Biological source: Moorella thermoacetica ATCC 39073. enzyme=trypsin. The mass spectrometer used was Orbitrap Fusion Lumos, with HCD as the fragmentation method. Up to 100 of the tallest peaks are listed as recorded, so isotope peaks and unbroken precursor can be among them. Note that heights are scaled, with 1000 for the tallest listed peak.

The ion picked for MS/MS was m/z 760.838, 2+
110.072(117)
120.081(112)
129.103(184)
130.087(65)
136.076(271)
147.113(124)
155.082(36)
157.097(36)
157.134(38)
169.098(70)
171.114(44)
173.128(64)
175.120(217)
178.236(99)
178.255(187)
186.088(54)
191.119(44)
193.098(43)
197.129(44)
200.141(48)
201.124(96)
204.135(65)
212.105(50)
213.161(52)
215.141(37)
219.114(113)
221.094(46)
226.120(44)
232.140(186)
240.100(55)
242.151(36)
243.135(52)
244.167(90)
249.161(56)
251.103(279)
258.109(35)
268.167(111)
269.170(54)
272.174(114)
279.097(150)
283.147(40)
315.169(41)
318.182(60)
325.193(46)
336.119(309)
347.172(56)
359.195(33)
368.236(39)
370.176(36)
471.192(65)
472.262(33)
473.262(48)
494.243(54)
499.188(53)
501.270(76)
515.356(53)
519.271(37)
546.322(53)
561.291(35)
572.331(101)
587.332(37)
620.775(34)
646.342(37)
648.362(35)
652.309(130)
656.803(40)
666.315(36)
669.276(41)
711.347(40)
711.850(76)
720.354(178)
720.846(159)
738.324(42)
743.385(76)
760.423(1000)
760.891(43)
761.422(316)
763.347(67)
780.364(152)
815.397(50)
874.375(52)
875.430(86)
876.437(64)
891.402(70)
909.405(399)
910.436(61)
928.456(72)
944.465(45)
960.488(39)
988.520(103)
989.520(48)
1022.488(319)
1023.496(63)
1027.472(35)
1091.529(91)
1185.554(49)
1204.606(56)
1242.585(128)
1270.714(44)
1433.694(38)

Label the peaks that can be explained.
175.12,y1 +R
232.14,y2 +G
347.17,y3 +D
494.24,y4 +F
652.31,y6 +SA
780.36,y7 +Q
909.41,y8 +E
1022.49,y9 +I
1185.55,y10 +Y
1242.59,y11 +G
279.10,b2 +DY
336.12,b3 +G
499.19,b4 +Y
763.35,y7-NH3
891.40,y8-H2O
251.10,a2
471.19,a4
120.08,imm F
136.08,imm Y
1023.50,y9 13C

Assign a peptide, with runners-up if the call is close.
DYGYIEQSAFDGR
Confidence: 99%
Not ruled out: -